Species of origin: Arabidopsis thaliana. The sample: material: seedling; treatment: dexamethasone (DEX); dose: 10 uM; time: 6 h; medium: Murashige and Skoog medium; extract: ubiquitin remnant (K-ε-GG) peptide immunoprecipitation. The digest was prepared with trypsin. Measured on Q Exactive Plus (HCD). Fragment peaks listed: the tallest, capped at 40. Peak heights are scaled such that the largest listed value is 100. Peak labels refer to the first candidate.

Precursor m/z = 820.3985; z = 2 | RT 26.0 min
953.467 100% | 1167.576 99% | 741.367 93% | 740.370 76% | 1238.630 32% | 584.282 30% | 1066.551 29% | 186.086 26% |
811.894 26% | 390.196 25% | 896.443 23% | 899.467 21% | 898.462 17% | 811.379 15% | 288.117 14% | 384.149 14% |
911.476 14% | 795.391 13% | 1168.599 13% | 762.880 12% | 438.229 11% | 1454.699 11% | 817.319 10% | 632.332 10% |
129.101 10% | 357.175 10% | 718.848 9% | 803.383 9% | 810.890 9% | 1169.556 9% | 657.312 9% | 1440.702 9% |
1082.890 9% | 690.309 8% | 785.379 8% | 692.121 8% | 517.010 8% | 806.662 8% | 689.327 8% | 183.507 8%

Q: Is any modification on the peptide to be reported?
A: Yes; a diglycine remnant of ubiquitin on K11.

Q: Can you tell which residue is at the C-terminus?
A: Lysine (K).

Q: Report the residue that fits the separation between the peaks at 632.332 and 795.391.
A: Taking the difference yields 163.059, in agreement with tyrosine (Y), residue mass 163.063.

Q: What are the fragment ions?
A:
- 390.196: y4
- 632.332: y5 +K(gg)
- 795.391: y6 +Y
- 896.443: y7 +T
- 953.467: y8 +G
- 1066.551: y9 +L
- 1238.630: y11 +AT
- 1454.699: y13 +SE
- 186.086: b2 +AN
- 129.101: y1-H2O
- 718.848: y13-H2O++
- 384.149: b4-H2O
- 288.117: int(SEA)

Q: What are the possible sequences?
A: ANSEATLGTYK(gg)GDAK
Estimated confidence: 0.99

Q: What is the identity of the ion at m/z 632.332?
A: The ion y5 accounts for m/z 632.332: the last 5 residues (KGDAK), charge 1+.

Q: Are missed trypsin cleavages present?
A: Missed sites: 0.